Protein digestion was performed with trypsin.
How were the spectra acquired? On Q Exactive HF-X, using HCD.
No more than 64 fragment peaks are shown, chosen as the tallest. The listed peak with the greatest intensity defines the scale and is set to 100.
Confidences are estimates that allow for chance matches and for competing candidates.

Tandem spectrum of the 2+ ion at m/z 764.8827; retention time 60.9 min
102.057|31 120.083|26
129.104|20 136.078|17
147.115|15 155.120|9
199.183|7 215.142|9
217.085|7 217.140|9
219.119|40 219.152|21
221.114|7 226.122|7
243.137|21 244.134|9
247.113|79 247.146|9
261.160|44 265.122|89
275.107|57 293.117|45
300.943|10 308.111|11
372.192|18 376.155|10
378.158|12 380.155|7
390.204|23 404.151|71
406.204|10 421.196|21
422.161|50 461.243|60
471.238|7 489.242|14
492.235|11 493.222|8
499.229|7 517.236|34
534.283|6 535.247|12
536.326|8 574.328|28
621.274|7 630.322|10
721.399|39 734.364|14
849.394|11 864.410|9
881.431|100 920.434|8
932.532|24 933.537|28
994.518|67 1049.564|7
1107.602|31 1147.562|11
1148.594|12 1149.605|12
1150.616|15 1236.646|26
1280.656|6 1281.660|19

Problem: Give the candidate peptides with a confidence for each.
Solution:
* EYELLC(cam)FLAENK (0.99)

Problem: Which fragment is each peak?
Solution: 102.057 [a1], 120.083 [imm(F)], 129.104 [y1-H2O], 136.078 [imm(Y)], 147.115 [y1], 215.142 [int. EL-CO], 243.137 [int. EL], 244.134 [y2-NH3], 261.160 [y2], 265.122 [a2], 275.107 [b2-H2O], 293.117 [b2], 308.111 [int. C(cam)F], 372.192 [y3-H2O], 390.204 [y3], 404.151 [b3-H2O], 406.204 [int. YEL], 421.196 [int. LC(cam)F], 422.161 [b3], 461.243 [y4], 492.235 [int. C(cam)FLA], 517.236 [b4-H2O], 534.283 [int. LLC(cam)F], 535.247 [b4], 574.328 [y5], 630.322 [b5-H2O], 721.399 [y6], 864.410 [y7-NH3], 881.431 [y7], 994.518 [y8], 1107.602 [y9], 1236.646 [y10]

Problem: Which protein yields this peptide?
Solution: DNA-binding response regulator (phoP, A0A1D2KWI1, Brochothrix thermosphacta), residues 164 to 175.

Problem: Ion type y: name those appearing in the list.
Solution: y1, y2, y3, y4, y5, y6, y7, y8, y9 and y10.

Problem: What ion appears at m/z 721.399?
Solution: The ion y6 accounts for m/z 721.399: the last 6 residues (FLAENK), charge 1+.

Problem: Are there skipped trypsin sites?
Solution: None were missed.